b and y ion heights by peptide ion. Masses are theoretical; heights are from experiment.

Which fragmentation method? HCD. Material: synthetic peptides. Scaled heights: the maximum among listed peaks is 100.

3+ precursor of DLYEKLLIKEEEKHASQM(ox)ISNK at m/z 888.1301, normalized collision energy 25
147.113 / 8 = y1
229.118 / 33 = b2
261.156 / 22 = y2
348.188 / 44 = y3
392.182 / 33 = b3
461.272 / 11 = y4
516.251 / 61 = y9^2+
521.224 / 25 = b4
580.298 / 39 = y10^2+
644.819 / 19 = y11^2+
649.319 / 8 = b5
709.341 / 19 = y12^2+
752.401 / 8 = b12^2+
762.403 / 33 = b6
773.862 / 19 = y13^2+
816.448 / 94 = b13^2+
823.398 / 42 = y7
837.909 / 42 = y14^2+
875.487 / 33 = b7
884.978 / 25 = b14^2+
894.435 / 100 = y8
920.496 / 47 = b15^2+
950.993 / 78 = y16^2+
988.571 / 19 = b8
1007.536 / 83 = y17^2+
1031.494 / 50 = y9
1071.583 / 39 = y18^2+
1101.559 / 11 = b18^2+
1136.104 / 28 = y19^2+
1158.101 / 31 = b19^2+
1201.617 / 14 = b20^2+
1217.636 / 22 = y20^2+
1258.639 / 11 = b21^2+

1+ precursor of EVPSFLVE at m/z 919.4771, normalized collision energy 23
247.129 / 2 = y2
360.213 / 2 = y3
507.281 / 5 = y4
560.271 / 8 = b5
673.356 / 48 = b6
691.366 / 100 = y6
772.424 / 42 = b7

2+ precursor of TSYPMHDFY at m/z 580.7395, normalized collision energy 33
182.081 / 26 = y1
189.087 / 44 = b2
329.150 / 8 = y2
352.150 / 2 = b3
405.168 / 21 = y6^2+
486.700 / 6 = y7^2+
581.235 / 58 = y4
712.276 / 15 = y5
809.329 / 100 = y6
832.329 / 7 = b7
972.392 / 33 = y7
979.398 / 2 = b8
1059.424 / 5 = y8

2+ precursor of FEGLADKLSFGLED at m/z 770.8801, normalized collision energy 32
134.045 / 17 = y1
263.087 / 30 = y2
277.118 / 92 = b2
334.140 / 100 = b3
376.171 / 6 = y3
433.193 / 6 = y4
447.224 / 18 = b4
580.261 / 6 = y5
633.288 / 9 = b6
874.467 / 14 = b8
908.472 / 7 = y8
961.499 / 18 = b9
1023.499 / 16 = y9
1094.536 / 27 = y10
1165.589 / 24 = b11
1264.642 / 20 = y12
1278.673 / 10 = b12

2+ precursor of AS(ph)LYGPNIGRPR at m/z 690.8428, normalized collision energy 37
175.119 / 84 = y1
272.172 / 55 = y2
433.751 / 59 = y8^2+
485.294 / 34 = y4
515.283 / 41 = y9^2+
809.474 / 29 = y7
866.495 / 100 = y8
1029.559 / 34 = y9